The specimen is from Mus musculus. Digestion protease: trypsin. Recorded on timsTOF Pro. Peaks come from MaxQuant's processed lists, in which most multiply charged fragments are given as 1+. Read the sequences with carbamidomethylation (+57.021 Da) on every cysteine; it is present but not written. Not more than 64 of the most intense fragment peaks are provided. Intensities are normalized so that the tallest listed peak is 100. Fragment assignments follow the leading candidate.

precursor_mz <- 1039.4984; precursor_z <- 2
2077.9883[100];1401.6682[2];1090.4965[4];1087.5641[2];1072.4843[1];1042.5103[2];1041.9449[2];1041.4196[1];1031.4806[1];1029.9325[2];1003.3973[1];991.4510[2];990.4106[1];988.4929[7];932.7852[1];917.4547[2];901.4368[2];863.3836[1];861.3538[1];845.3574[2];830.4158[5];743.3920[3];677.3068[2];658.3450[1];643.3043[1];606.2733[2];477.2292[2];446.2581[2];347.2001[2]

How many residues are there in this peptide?
It contains 19 residues.

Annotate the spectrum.
2077.9883: precursor, 988.4929: y10, 830.4158: y8, 1090.4965: b9, 743.3920: y7, 1401.6682: y14, 991.4510: b8, 606.2733: b4, 901.4368: y17 2+, 845.3574: b7-H2O, 917.4547: y9, 477.2292: b3, 677.3068: b5, 446.2581: y4, 1087.5641: y11, 1072.4843: b9-H2O, 863.3836: b7

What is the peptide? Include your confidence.
  EFK(+72.02)EAGEQVASSPAEVAEK 90%

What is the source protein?
3-hydroxyisobutyrate dehydrogenase, mitochondrial (Hibadh, Q99L13), residues 76 to 94.